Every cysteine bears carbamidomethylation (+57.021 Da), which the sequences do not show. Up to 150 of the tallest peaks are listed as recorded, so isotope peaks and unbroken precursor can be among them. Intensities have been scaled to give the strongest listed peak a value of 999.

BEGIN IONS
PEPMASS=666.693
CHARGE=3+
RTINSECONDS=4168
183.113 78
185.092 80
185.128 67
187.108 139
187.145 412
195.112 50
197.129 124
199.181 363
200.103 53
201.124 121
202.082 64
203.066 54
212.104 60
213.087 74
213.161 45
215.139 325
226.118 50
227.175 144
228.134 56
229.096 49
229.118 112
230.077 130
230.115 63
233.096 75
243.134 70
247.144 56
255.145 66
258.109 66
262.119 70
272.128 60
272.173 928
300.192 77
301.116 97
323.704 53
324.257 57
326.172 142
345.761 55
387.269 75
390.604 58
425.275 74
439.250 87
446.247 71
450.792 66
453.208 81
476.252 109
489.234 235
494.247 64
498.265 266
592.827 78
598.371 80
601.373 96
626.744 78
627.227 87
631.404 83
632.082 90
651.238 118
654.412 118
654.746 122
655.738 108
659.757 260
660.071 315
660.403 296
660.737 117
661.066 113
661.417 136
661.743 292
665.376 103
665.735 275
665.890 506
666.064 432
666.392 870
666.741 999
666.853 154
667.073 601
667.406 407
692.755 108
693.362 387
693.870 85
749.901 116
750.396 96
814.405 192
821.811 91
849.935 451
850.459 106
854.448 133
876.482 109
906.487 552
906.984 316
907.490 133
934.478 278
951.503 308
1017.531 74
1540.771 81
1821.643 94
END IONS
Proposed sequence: SVLAELGLELPGGNKPEPR + a sodium ion in place of a proton (+21.982 Da) (site open)
Match confidence: 90%
Neutral mass: 1997.057 Da
Identified fragments: b(2) = 187.108; int(PGG) = 212.104; y(2)-NH3 = 255.145; y(2) = 272.173; b(3) = 300.192; y(9)^2+ = 476.252; y(4) = 498.265; y(13)^2+ = 693.362; y(13)^2+ isotope = 693.870; y(14)^2+ = 749.901; y(14)^2+ isotope = 750.396; y(16)^2+ = 849.935; y(8) = 854.448; y(17)^2+ = 906.487; y(17)^2+ isotope = 906.984; y(17)^2+ 2nd isotope = 907.490; b(9) = 934.478; y(9) = 951.503

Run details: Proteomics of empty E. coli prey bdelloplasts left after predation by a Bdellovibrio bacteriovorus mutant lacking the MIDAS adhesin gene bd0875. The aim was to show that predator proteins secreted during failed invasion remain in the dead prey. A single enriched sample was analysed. Conditions of this sample: organism: Escherichia coli prey with Bdellovibrio bacteriovorus predator; strain: B. bacteriovorus HD100 Δbd0875 on E. coli S17-1; material: empty bdelloplasts enriched by Percoll gradient; genotype: predator deletion of bd0875 (MIDAS adhesin). For digestion, trypsin was used. Precursors were fragmented using HCD; instrument: Q Exactive.